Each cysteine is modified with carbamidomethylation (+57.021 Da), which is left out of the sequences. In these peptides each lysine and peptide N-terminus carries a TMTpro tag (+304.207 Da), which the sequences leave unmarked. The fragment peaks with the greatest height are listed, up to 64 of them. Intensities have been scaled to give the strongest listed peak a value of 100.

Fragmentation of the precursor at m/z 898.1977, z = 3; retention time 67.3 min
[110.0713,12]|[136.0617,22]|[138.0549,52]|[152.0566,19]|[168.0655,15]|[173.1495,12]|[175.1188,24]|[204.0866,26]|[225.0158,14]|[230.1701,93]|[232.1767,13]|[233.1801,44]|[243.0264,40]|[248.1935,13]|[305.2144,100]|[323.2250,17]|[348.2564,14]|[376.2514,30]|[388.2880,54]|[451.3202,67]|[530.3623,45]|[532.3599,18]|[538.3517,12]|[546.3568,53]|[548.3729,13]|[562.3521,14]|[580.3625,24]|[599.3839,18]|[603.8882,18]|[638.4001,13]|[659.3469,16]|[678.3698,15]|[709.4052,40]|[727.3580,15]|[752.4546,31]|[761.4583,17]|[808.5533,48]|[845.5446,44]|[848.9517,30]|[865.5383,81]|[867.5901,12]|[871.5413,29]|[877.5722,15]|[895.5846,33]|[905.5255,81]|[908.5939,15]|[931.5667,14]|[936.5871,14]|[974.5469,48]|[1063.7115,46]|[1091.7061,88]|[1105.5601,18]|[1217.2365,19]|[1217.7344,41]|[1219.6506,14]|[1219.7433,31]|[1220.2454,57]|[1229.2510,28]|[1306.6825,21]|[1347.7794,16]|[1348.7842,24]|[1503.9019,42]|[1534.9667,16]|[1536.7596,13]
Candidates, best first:
1) AKSPVPKS[+79.9663]PVEEK 99%
Chemical formula: C94[13C]28H207N20[15N]8O35P | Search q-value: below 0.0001 | Taxon: Homo sapiens | Order not shown by the fragments: P4-V5, P6-S8, P9-V10
Peak labels: 305.2144 (tag ion) | 348.2564 (a1) | 376.2514 (b1) | 451.3202 (y1) | 546.3568 (b5++) | 562.3521 (y2-H2O) | 580.3625 (y2) | 709.4052 (y3) | 752.4546 (y8-H3PO4++) | 808.5533 (b2) | 845.5446 (b8-H3PO4++) | 865.5383 (precursor-H3PO4+++) | 867.5901 (a3) | 877.5722 (b3-H2O) | 895.5846 (b3) | 905.5255 (y5) | 974.5469 (y6-H3PO4) | 1063.7115 (a5) | 1091.7061 (b5) | 1503.9019 (y8-H3PO4)

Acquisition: Biological source: Homo sapiens. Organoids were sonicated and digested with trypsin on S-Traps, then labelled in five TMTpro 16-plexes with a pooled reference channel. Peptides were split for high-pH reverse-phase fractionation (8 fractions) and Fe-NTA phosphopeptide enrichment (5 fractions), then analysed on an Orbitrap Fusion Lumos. Recorded for this sample: material: cortical organoids. Cleavage enzyme: trypsin. The mass spectrometer used was Orbitrap Fusion Lumos, with HCD as the fragmentation method.